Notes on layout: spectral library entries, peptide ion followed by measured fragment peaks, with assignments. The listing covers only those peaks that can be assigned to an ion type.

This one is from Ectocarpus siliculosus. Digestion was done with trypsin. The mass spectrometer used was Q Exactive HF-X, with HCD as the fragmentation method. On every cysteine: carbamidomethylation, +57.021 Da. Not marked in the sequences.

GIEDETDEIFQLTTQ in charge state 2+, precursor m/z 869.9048
120.081,37 imm(F)
130.050,37 y1-NH3
143.118,47 a2
147.077,100 y1
171.113,36 b2
230.115,18 y2-H2O
231.097,10 y2-NH3
248.125,99 y2
349.173,23 y3
462.258,12 y4
760.301,11 b7
889.338,22 b8
1002.426,16 b9
Confidence: firm, 99%